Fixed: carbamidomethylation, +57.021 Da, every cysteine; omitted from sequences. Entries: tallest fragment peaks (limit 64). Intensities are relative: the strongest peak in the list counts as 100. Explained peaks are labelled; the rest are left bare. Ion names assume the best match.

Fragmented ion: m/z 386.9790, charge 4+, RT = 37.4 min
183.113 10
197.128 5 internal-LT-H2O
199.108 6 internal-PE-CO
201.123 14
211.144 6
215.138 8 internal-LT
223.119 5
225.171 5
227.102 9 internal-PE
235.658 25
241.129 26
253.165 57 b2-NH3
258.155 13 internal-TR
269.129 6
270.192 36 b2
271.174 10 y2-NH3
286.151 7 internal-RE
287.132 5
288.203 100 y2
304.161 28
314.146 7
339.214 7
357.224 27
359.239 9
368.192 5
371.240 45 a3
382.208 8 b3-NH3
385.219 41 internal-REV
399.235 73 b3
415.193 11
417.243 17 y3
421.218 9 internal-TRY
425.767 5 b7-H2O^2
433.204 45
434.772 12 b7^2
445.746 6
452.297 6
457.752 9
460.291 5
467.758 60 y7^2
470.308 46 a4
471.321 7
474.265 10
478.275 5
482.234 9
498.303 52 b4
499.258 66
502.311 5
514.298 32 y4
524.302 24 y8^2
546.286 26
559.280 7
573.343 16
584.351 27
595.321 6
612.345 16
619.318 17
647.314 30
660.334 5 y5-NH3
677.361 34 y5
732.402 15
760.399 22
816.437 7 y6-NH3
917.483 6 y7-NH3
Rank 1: LREVLTRYPELR
ID confidence: firm
Lower-ranked matches: -
Modified residues: none; Calculated mass: 1543.8835 Da; Share of listed intensity explained: 57%; Cleavages seen: 8 of 11; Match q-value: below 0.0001; Source protein: Uncharacterized protein (LMXM_31_3150, E9B398); Location: 1491-1502; Species: Leishmania mexicana; Residues whose order the peaks leave open: L1-R2, T6-R7, L11-R12

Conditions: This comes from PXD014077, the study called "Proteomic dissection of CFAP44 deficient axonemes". Biological source: Leishmania mexicana MHOM/GT/2001/U1103. The study asks how loss of the axonemal protein CFAP44 changes the protein composition of the Leishmania mexicana flagellar axoneme. Flagellar skeletons were purified from CFAP44 knockout promastigotes and the parental Cas9 T7 line and compared by label-free quantitative proteomics. Experimental condition: strain: MHOM/GT/2001/U1103 Cas9 T7; material: flagellar skeletons (axonemes) of promastigotes; genotype: parental (Cas9 T7); extract: detergent- and salt-insoluble flagellar skeleton fraction. The peptides result from digestion with trypsin. Fragmentation: HCD; instrument: Q Exactive.